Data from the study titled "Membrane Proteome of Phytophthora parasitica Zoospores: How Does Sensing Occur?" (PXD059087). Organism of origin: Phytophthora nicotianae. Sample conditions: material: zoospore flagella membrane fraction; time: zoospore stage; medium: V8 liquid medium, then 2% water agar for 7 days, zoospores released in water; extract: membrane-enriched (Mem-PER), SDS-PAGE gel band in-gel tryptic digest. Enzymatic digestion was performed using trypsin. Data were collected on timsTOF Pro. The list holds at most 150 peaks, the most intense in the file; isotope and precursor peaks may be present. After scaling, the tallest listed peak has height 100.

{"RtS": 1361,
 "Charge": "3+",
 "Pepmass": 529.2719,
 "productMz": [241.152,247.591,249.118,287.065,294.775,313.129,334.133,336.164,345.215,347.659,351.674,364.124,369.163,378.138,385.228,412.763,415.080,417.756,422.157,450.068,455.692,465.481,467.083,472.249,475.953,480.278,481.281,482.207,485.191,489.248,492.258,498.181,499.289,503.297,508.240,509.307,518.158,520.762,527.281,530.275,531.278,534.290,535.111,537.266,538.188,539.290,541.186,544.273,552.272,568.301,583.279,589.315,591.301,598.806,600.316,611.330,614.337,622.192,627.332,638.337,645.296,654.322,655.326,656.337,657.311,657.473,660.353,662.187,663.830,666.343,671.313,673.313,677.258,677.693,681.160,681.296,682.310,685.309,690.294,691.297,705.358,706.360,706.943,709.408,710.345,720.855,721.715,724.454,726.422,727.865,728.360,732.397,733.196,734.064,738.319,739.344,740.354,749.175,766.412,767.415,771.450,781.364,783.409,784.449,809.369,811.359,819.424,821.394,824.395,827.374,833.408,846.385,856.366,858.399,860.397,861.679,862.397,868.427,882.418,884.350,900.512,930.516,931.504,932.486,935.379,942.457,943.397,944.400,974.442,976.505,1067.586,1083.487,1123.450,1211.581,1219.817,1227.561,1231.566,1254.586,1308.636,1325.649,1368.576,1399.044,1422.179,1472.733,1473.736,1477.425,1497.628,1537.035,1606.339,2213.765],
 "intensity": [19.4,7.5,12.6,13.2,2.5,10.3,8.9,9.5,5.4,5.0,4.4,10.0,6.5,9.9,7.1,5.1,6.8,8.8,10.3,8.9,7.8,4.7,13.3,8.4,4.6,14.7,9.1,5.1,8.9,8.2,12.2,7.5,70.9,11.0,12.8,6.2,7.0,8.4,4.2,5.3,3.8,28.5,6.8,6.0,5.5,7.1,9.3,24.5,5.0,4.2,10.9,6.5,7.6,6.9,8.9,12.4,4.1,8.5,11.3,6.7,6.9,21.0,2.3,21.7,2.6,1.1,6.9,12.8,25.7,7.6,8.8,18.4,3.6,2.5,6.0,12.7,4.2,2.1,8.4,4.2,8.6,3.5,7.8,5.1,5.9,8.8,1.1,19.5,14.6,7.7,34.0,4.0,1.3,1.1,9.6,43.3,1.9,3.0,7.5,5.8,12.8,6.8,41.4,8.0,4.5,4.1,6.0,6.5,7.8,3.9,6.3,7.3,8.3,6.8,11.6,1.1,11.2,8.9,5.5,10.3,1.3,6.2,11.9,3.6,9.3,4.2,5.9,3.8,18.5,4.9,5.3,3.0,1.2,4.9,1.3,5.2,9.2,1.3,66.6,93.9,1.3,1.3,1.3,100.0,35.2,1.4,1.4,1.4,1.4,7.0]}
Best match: LFEEHFGVQPGTPK
How sure: 99%
Could also be: none close
Chemical formula: C74H108N18O21 | Theoretical neutral mass: 1584.7936 Da | Precursor mass error: +0.1 ppm | Matched intensity: 35% | Backbone bonds with an ion: 8 of 13 | Observed mass: 1584.794 Da | Order not fixed by the main ion series: F6-G7, V8-Q9, P10-G11, T12-K14
Ions assigned:
ion	m/z
y3	345.215
y5	499.289
y10++	534.290
b9++	544.273
y11++	598.806
y12-H2O++	654.322
y7	726.422
y13-H2O++	727.865
y13-NH3++	728.360
y8-NH3	766.412
y8-NH3 13C	767.415
b7	860.397
y9	930.516
y10	1067.586
y12-NH3	1308.636
y12	1325.649
y13	1472.733
y13 13C	1473.736